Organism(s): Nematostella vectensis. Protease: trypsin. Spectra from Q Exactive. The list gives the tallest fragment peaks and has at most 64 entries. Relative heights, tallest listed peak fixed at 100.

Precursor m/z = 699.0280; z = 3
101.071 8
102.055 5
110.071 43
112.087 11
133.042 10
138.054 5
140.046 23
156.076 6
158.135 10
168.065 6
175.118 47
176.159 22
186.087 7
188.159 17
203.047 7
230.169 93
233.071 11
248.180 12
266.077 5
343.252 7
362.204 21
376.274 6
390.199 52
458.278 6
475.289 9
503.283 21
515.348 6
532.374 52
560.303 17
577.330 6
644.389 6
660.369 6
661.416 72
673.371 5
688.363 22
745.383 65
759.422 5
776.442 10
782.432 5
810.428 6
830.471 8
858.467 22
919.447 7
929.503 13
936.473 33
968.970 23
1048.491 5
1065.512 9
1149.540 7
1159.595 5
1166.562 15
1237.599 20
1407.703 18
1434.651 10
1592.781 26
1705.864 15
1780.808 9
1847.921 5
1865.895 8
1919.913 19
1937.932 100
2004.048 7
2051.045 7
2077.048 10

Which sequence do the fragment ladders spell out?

The precursor at m/z 699.0280 with charge 3+ has a neutral mass of 2094.062 Da.

y ladder as read from the C-terminus, with water plus a proton (19.018) as the base:
y1 175.118: +156.100 = R
y2 532.374: +357.256 = K(+229.16)
y3 661.416: +129.042 = E
y4 776.442: +115.026 = D
y5 936.473: +160.031 = C(+57.02)
y6 1065.512: +129.039 = E
y7 1166.562: +101.050 = T
y8 1237.599: +71.037 = A
y10 1407.703: +170.104 = a gap, perhaps A + V, or G + L/I
y12 1592.781: +185.078 = a gap, perhaps A + N, or G + Q
y13 1705.864: +113.083 = L/I
From the end of the y ladder to the whole peptide (MH+): 389.21 = C(+57.02) with the terminal +229.16

Beginning at a proton (1.007), read the b ions from the N-terminus:
b1 390.199: +389.192 = C(+57.02) with the terminal +229.16
b2 503.283: +113.084 = L/I
b3 560.303: +57.020 = G
b4 688.363: +128.060 = Q
b5 745.383: +57.020 = G
b6 858.467: +113.084 = L/I
b7 929.503: +71.036 = A
b9 1159.595: +230.092 = a gap, perhaps E + T, or M + V
b11 1434.651: +275.056 = a gap, perhaps C(+57.02) + D
Between the last b ion and the whole peptide (MH+ - H2O): 642.41 = an unassigned stretch

The peptide that matches is (+229.16)-C(+57.02)LGQGLATEC(+57.02)DEK(+229.16)R, with a calculated mass of 2094.060 Da. Telling L from I takes more than these masses.

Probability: 0.99
What each peak is: 101.07 imm Q, 102.06 imm E, 112.09 imm R-NH3, 133.04 imm C(cam), 175.12 y1, 186.09 int GQ, 230.17 tag ion, 362.20 a1, 390.20 b1, 475.29 a2, 503.28 b2, 515.35 y2-NH3, 532.37 y2, 560.30 b3, 644.39 y3-NH3, 660.37 a4, 661.42 y3, 688.36 b4, 745.38 b5, 759.42 y4-NH3, 776.44 y4, 830.47 a6, 858.47 b6, 919.45 y5-NH3, 929.50 b7, 936.47 y5, 1048.49 y6-NH3, 1065.51 y6, 1149.54 y7-NH3, 1159.60 b9, 1166.56 y7, 1237.60 y8, 1407.70 y10, 1434.65 b11, 1592.78 y12, 1705.86 y13